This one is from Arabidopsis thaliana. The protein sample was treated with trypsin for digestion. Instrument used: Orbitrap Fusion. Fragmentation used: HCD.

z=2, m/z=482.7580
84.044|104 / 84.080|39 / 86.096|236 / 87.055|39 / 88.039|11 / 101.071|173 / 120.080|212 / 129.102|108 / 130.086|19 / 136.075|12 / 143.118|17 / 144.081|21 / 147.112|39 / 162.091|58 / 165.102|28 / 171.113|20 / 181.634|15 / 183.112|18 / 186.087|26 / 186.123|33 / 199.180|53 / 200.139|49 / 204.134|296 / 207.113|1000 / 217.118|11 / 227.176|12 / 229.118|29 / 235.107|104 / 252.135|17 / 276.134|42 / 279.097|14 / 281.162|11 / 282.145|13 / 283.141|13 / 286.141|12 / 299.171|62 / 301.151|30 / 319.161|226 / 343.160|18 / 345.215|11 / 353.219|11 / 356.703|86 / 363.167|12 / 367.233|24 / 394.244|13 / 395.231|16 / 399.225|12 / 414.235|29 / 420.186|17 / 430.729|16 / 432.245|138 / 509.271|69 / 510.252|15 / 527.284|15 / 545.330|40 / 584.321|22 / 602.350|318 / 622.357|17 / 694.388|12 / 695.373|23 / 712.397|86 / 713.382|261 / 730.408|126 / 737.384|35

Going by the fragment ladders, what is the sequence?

The neutral mass of the precursor (m/z 482.7580, 2+) is 963.501 Da.

y ladder, starting at 19.018 for water plus a proton, read from the C-terminus:
y1 147.112: +128.094 = K
y2 204.134: +57.022 = G
y3 319.161: +115.027 = D
y4 432.245: +113.084 = L/I
y5 545.330: +113.085 = L/I
y6 602.350: +57.020 = G
y7 730.408: +128.058 = Q
Delta (MH+ - last y): 234.10 = tentatively A + Y, or F + S, or H + P, order unknown

Starting from a proton (1.007), the b series reads from the N-terminus:
b2 235.107: +234.100 = tentatively A + Y, or F + S, or H + P, order unknown
b3 363.167: +128.060 = Q
b4 420.186: +57.019 = G

Partial sequence: (234.100 Da)QGLLDGK. I and L are not distinguished.

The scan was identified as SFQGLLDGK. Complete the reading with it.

SF weighs 234.100, for the gap of 234.100.
Calculated mass 963.503 Da; observed 963.501 Da.

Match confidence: firm
Fragment ions:
immonium Q-NH3	84.044
immonium K-NH3	84.080
immonium L/I	86.096
immonium D	88.039
immonium Q	101.071
immonium F	120.080
y1-H2O+	129.102
y1-NH3+	130.086
int(GL-CO)	143.118
y1+	147.112
int(GL)	171.113
int(QG)	186.087
y2-H2O+	186.123
int(LL-CO)	199.180
y2+	204.134
a2+	207.113
int(LL)	227.176
int(LD)	229.118
b2+	235.107
int(FQ)	276.134
int(LDG)	286.141
int(QGL)	299.171
y3-H2O+	301.151
y3+	319.161
y7-H2O++	356.703
b3+	363.167
int(GLLD)	399.225
y4-H2O+	414.235
b4+	420.186
y8-NH3++	430.729
y4+	432.245
y5+	545.330
y6+	602.350
y7-H2O+	712.397
y7-NH3+	713.382
y7+	730.408